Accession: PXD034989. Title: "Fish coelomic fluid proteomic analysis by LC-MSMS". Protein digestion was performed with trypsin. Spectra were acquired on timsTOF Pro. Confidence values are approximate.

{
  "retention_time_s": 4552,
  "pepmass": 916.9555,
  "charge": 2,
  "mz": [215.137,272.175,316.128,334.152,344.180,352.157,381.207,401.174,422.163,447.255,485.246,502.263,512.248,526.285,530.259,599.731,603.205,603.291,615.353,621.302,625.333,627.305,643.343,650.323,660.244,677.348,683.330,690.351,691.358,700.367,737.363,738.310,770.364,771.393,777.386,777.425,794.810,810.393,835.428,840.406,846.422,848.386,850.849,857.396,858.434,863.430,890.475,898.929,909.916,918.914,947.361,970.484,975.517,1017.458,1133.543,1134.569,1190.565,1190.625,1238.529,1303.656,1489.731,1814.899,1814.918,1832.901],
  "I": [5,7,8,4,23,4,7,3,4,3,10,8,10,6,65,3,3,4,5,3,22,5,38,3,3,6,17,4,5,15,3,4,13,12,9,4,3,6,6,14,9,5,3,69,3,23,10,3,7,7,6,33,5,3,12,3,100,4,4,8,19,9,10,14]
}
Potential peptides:
- TLEWIGYISSGGSTAYK (confidence 99%)
Modifications: none; Precursor mass error: -1.5 ppm; Intensity explained: 70%; From protein: Ig-like domain-containing protein (A0A674EJP1); Protein positions: 42-58; Order not fixed by the main ion series: T1-L2, G11-T14, A15-K17
Explained peaks:
215.137: b2
316.128: int(EW)
344.180: b3
381.207: y3
447.255: int(IGYI)
502.263: a4
512.248: b4-18
530.259: b4
625.333: b5-18
643.343: b5
683.330: y7
700.367: b6
770.364: y8
835.428: a7
857.396: y9
863.430: b7
970.484: y10
1133.543: y11
1190.565: y12
1303.656: y13
1489.731: y14
1832.901: prec